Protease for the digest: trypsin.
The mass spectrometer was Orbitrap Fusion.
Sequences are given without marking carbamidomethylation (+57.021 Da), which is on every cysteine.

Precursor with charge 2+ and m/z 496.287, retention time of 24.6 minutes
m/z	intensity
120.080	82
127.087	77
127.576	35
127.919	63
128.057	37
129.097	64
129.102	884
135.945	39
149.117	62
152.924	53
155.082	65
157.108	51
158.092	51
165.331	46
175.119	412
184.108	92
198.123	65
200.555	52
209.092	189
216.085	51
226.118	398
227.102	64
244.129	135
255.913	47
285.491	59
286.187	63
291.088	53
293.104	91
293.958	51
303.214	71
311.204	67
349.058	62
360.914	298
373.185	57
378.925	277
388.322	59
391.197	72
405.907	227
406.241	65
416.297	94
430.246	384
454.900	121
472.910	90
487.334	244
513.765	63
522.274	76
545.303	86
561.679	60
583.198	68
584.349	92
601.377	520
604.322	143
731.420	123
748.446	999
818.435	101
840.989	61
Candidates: {"DKFNALKR": "99%"}
Modifications: none
Elemental formula: C44H74N14O12
Theoretical neutral mass: 990.5611 Da
Explained intensity: 44%
Cleavages seen: 6 of 7
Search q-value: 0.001
Labelled peaks:
175.119,y1
303.214,y2
416.297,y3
487.334,y4
601.377,y5
748.446,y6
244.129,b2
391.197,b3
157.108,y1-H2O
158.092,y1-NH3
286.187,y2-NH3
584.349,y5-NH3
731.420,y6-NH3
226.118,b2-H2O
227.102,b2-NH3
373.185,b3-H2O
120.080,Imm-F